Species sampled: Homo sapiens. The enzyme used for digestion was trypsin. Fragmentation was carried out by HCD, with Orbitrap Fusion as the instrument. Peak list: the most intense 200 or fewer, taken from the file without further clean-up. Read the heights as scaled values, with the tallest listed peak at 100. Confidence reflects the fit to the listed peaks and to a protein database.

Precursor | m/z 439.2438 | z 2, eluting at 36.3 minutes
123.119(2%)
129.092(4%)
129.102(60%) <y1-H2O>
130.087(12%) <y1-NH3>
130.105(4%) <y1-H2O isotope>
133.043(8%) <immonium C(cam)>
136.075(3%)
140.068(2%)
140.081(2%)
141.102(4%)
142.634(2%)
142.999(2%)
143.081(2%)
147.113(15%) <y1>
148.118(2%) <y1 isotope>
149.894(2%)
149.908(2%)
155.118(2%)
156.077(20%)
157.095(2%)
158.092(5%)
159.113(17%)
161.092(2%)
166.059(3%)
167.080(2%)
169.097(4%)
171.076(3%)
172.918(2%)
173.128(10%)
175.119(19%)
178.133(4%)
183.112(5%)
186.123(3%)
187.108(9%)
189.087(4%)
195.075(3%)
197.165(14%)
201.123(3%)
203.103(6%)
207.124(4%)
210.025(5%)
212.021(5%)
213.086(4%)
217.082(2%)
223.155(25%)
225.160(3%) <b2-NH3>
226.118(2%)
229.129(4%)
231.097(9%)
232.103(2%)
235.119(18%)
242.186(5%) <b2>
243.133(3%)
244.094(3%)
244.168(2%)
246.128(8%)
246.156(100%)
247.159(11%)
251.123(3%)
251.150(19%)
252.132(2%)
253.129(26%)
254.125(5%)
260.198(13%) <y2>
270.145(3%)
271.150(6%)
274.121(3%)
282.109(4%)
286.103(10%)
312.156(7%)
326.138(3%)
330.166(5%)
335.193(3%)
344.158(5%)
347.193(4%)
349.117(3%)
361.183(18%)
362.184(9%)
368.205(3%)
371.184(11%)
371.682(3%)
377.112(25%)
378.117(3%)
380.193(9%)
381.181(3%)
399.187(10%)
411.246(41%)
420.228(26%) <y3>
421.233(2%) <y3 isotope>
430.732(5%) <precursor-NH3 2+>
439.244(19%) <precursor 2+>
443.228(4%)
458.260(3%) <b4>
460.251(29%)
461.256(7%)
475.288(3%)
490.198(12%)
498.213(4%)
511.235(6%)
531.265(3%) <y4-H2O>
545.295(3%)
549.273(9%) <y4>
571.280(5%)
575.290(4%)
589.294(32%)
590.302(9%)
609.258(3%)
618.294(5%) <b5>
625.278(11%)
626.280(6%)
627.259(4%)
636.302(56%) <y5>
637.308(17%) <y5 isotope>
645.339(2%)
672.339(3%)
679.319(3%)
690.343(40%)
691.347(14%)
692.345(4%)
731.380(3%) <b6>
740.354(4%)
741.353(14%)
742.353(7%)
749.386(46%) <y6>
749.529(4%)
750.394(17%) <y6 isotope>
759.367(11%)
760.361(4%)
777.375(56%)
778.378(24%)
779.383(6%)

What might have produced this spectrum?
KLSEC(cam)LK (confidence 99%)
Another precursor seems to contribute: VSTEVDAR (2+), giving y1 175.119, b2 187.108, y2 246.156, y3 361.183, y4 460.251, y5 589.294, y6 690.343, y7 777.375